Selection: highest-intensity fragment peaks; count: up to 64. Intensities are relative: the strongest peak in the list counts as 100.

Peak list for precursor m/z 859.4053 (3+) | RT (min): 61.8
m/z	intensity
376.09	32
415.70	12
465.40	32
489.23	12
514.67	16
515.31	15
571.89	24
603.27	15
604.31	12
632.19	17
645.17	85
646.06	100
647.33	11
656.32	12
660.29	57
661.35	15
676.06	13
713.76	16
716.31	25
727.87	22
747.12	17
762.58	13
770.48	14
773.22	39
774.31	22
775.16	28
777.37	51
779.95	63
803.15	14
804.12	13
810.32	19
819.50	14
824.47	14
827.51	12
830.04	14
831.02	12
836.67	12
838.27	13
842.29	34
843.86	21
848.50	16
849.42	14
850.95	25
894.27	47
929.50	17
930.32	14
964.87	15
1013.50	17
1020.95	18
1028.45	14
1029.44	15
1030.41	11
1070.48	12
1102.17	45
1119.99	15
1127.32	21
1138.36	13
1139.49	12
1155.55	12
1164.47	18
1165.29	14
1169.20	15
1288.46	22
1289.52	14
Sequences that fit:
- [+229.1629]-DTAQQGVVNFPYDDFIQC[+57.0215]VM (prob. 0.75)
Measured neutral mass: 2575.194 Da
Interpreted peaks: 773.22 -> b5; 929.50 -> b7; 465.40 -> b7++; 1028.45 -> b8; 1164.47 -> b18++; 632.19 -> y5-H2O; 489.23 -> a3; 645.17 -> b4 or b10++; 774.31 -> b5 13C

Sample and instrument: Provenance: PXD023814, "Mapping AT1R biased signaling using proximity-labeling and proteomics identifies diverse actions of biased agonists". Sample source (organism): Homo sapiens. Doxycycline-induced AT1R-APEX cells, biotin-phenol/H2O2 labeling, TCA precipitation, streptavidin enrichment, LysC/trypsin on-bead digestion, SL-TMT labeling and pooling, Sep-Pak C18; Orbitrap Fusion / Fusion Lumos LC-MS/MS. The enzyme used for digestion was trypsin. How were the ions fragmented? By CID. The fragment scans are low resolution (about ±0.5 m/z).